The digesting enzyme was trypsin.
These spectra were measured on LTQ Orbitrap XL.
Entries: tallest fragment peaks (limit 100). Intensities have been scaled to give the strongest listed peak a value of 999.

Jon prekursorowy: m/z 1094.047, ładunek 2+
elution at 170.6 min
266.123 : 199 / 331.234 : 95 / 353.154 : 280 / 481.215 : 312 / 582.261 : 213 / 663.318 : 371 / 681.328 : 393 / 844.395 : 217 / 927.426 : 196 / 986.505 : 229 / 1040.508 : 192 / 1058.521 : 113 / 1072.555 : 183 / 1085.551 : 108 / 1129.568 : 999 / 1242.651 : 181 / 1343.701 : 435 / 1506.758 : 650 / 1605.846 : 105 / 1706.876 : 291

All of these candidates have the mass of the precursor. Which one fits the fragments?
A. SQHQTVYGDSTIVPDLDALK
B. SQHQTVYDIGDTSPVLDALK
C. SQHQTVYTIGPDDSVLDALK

C = SQHQTVYTIGPDDSVLDALK. Matched b and y ions stand at 11 for A, 11 for B and 15 for C.

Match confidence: 0.99
Annotation:
- internal QH, 266.123
- y3, 331.234
- b3, 353.154
- b4, 481.215
- b5, 582.261
- b6-18, 663.318
- b6, 681.328
- b7, 844.395
- b8-18, 927.426
- y18^2+, 986.505
- b9-18, 1040.508
- b9, 1058.521
- y10, 1072.555
- precursor-17^2+, 1085.551
- y11, 1129.568
- y12, 1242.651
- y13, 1343.701
- y14, 1506.758
- y15, 1605.846
- y16, 1706.876